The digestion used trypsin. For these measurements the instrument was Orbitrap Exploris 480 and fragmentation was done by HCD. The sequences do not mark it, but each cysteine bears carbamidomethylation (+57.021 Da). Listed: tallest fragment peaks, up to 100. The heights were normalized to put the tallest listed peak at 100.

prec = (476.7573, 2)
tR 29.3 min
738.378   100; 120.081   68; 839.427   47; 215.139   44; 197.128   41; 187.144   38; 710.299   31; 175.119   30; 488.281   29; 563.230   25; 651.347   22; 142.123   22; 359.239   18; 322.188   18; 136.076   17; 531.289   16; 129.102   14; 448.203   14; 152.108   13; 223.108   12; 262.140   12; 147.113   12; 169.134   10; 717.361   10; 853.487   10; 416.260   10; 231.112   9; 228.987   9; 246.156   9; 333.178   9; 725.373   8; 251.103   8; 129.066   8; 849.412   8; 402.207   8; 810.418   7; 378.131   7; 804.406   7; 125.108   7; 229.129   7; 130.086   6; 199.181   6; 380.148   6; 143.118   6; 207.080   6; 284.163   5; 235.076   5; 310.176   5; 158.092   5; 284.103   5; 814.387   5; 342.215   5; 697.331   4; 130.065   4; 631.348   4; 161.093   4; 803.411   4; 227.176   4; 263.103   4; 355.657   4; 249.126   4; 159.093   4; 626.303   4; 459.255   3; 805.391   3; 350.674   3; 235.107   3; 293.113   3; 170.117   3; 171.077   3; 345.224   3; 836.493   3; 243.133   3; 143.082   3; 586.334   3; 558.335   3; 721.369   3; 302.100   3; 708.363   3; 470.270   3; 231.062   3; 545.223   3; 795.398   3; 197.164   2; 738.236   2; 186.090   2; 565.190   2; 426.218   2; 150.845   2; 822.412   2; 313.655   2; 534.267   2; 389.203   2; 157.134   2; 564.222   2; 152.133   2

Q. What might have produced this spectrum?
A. LTSYELAR
Estimated confidence: near certain, 99%

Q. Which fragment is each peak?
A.
136.076: imm. Y
158.092: y1-NH3
175.119: y1
187.144: a2
197.128: b2-H2O
215.139: b2
223.108: int. SY-CO
229.129: y2-NH3
243.133: int. EL
246.156: y2
251.103: int. SY
284.163: b3-H2O
293.113: int. YE
342.215: y3-NH3
359.239: y3
380.148: int. SYE
470.270: y4-H2O
488.281: y4
651.347: y5
738.378: y6
839.427: y7

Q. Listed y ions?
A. y1, y2, y3, y4, y5, y6 and y7.

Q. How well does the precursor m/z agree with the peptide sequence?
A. The m/z calculates to 476.7585, so the error is -2.6 ppm.